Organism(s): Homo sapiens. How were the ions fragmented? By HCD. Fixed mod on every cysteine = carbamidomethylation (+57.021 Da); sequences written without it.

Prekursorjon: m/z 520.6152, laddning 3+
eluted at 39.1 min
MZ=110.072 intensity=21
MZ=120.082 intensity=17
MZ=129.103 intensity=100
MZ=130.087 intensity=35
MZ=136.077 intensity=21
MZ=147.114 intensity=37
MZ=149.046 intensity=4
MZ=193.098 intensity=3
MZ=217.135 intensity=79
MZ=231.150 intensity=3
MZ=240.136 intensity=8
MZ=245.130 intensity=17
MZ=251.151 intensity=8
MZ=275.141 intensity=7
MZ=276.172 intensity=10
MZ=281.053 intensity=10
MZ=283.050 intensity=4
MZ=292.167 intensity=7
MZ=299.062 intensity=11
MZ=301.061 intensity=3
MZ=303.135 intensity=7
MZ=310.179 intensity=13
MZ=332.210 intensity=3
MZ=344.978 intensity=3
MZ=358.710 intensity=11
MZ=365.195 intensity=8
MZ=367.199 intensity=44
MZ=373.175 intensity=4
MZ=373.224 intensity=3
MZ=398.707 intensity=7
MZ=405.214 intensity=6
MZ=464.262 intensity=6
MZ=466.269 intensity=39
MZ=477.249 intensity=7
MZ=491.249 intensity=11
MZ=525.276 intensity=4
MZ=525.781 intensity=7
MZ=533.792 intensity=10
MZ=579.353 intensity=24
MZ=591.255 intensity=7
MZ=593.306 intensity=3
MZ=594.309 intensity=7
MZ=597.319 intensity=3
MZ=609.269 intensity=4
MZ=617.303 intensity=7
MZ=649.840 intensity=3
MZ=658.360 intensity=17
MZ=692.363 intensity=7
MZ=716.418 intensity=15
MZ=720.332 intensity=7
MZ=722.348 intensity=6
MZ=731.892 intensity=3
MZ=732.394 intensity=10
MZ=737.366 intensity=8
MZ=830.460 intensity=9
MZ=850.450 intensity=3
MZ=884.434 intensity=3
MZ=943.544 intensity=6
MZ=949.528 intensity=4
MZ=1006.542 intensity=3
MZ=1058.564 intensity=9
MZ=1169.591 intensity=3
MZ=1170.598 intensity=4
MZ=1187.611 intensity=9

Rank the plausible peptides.
PFKEDLNHLVGYK
Estimated confidence: high
Competing matches: none found

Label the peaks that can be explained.
110.07 -> imm. H | 120.08 -> imm. F | 129.10 -> y1-H2O | 130.09 -> y1-NH3 | 136.08 -> imm. Y | 147.11 -> y1 | 217.14 -> a2 | 245.13 -> b2 | 251.15 -> int. HL | 276.17 -> int. FK | 292.17 -> y2-H2O | 310.18 -> y2 | 358.71 -> y6²⁺ | 365.20 -> int. LNH | 367.20 -> y3 | 373.18 -> int. KED | 373.22 -> b3 | 405.21 -> int. FKE | 464.26 -> int. NHLV | 466.27 -> y4 | 491.25 -> b8²⁺ | 579.35 -> y5 | 594.31 -> y10²⁺ | 597.32 -> b10²⁺ | 617.30 -> b5 | 649.84 -> y11-NH3²⁺ | 658.36 -> y11²⁺ | 716.42 -> y6 | 731.89 -> y12²⁺ | 830.46 -> y7 | 943.54 -> y8 | 1058.56 -> y9 | 1169.59 -> y10-H2O | 1170.60 -> y10-NH3 | 1187.61 -> y10

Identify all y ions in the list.
y1, y2, y3, y4, y5, y6, y7, y8, y9, y10, y11 and y12.

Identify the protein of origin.
Nucleotide triphosphate diphosphatase NUDT15 (NUDT15, Q9NV35), residues 148 to 160.

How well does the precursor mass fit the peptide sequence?
That is an error of +6.0 ppm, since the calculated m/z is 520.6121.